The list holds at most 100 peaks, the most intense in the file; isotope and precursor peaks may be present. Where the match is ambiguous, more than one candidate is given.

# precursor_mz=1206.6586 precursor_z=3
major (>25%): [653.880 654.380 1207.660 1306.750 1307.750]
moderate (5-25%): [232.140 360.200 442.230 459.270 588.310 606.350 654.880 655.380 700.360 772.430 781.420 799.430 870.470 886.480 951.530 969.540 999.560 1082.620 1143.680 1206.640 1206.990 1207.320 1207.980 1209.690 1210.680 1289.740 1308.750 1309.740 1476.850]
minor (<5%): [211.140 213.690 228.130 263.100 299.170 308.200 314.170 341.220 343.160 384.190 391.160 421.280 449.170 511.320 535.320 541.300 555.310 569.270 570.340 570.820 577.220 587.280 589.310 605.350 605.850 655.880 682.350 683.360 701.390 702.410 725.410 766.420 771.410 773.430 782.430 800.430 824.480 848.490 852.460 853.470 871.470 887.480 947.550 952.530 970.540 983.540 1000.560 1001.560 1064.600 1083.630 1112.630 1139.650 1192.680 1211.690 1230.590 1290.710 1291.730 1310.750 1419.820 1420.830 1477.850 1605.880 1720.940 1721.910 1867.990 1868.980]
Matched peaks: 232.140 is y2 +GR, 360.200 is y3 +Q, 459.270 is y4 +V, 588.310 is y5 +E, 701.390 is y6 +L, 772.430 is y7 +A, 886.480 is y8 +N, 999.560 is y9 +L, 1112.630 is y10 +I, 1209.690 is y11 +P, 605.350 is y11(2+), 1306.750 is y12 +P, 653.880 is y12(2+), 1419.820 is y13 +L, 1476.850 is y14 +G, 1605.880 is y15 +E, 1720.940 is y16 +D, 1867.990 is y17 +F, 587.280 is b7, 700.360 is b8 +I, 799.430 is b9 +V, 870.470 is b10 +A, 969.540 is b11 +V, 1082.620 is b12 +I, 1139.650 is b13 +G, 1210.680 is b14 +A, 1289.740 is y12-17, 384.190 is b5-18, 569.270 is b7-18, 682.350 is b8-18, 781.420 is b9-18, 852.460 is b10-18, 951.530 is b11-18, 1064.600 is b12-18, 1192.680 is b14-18, 1291.730 is b15-18, 263.100 is internal FD, 299.170 is internal GQI, 314.170 is internal VVD, 341.220 is internal QIV, 343.160 is internal DVQ, 391.160 is internal QFD, 421.280 is internal LPPI, 442.230 is internal VDVQ, 449.170 is internal FDEG, 535.320 is internal PPILN, 589.310 is y5 13C, 605.850 is y11(2+) 13C, 606.350 is y11(2+) 13C2, 654.380 is y12(2+) 13C, 654.880 is y12(2+) 13C2, 655.380 is y12(2+) 13C3, 773.430 is y7 13C, 782.430 is b9-18 13C, 800.430 is b9 13C, 853.470 is b10-18 13C, 871.470 is b10 13C, 887.480 is y8 13C, 952.530 is b11-18 13C, 970.540 is b11 13C, 1000.560 is y9 13C, 1001.560 is y9 13C2, 1083.630 is b12 13C, 1211.690 is b14 13C, 1307.750 is y12 13C, 1308.750 is y12 13C2, 1420.830 is y13 13C, 1477.850 is y14 13C, 1868.980 is y17 13C
Rank 1: AGTATGQIVAVIGAVVDVQFDEGLPPILNALEVQGR (very strong)
Mods: none
Share of listed intensity explained: 76%
Bonds covered: 24 of 35
Residues the ladder does not order: A1-Q7, V15-Q19, G35-R36

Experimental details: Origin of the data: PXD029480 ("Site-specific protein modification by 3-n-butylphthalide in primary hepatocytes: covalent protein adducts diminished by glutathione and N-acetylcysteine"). In terms of species, the sample is from Rattus norvegicus. Digestion: trypsin. Measurements were performed with Q Exactive HF-X as the instrument.